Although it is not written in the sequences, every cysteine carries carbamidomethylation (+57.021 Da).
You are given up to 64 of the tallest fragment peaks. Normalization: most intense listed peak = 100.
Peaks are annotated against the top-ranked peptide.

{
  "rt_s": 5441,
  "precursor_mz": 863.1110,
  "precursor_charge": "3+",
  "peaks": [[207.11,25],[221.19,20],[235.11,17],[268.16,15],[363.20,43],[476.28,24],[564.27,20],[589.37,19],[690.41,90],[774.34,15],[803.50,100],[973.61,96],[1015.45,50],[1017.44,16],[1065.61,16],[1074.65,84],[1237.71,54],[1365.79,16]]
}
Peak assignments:
ion	m/z
y7	803.50
y9	973.61
y6	690.41
y10	1074.65
y11	1237.71
y3	363.20
a2	207.11
y4	476.28
b5	564.27
y5	589.37
b2	235.11
y12	1365.79
Leading candidate: AYTDINMDQVAQYTGILTLITSR (confident)
PTMs: none
Intensity explained: 82%
Backbone bonds with an ion: 11 of 22
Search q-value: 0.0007
From protein: Uncharacterized protein (DPMN_187041, A0A9D4I8P9)
Position in protein: 463-485
Measured neutral mass: 2586.311 Da
Stretches of unproven order: A1-Y2, T3-I5, N6-A11, G15-I16, T21-R23

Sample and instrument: Taxon: Dreissena polymorpha. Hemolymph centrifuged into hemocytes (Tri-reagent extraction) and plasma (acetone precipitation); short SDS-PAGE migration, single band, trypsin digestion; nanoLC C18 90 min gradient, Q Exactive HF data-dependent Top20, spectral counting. The peptides result from digestion with trypsin. MS used: Q Exactive HF.